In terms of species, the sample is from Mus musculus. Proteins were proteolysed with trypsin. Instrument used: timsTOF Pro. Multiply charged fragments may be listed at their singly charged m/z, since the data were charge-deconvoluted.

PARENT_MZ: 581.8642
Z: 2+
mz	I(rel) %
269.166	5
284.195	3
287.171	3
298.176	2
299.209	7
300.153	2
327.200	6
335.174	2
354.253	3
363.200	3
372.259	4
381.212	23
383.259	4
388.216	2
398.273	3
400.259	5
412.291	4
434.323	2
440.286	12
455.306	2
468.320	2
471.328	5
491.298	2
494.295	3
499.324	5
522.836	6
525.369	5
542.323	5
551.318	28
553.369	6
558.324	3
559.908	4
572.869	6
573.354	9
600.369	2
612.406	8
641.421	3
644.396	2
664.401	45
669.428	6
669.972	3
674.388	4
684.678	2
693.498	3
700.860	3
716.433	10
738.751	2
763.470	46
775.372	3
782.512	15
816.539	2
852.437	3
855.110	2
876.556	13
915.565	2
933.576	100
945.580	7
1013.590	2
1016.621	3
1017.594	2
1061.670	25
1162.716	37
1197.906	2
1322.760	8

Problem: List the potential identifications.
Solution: TKGLVLGIYAK, 99%

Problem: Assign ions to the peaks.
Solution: 284.20 (internal-LGI) | 287.17 (b3) | 299.21 (internal-KGL) | 363.20 (y3-18) | 372.26 (a4) | 381.21 (y3) | 398.27 (internal-KGLV) | 400.26 (b4) | 471.33 (a5) | 494.30 (y4) | 499.32 (b5) | 551.32 (y5) | 573.35 (parent-17^2+) | 612.41 (b6) | 664.40 (y6) | 669.43 (b7) | 763.47 (y7) | 782.51 (b8) | 876.56 (y8) | 933.58 (y9) | 945.58 (b9) | 1016.62 (b10) | 1061.67 (y10) | 1162.72 (parent)

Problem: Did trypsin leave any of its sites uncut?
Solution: Cleavage did not occur after K2; the total is 1.

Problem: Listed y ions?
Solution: y3, y4, y5, y6, y7, y8, y9 and y10.

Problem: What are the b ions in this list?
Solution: b3, b4, b5, b6, b7, b8, b9 and b10.

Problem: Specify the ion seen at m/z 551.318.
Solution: The ion y5 gives the peak at m/z 551.318; it corresponds to the last 5 residues (GIYAK), charge 1+.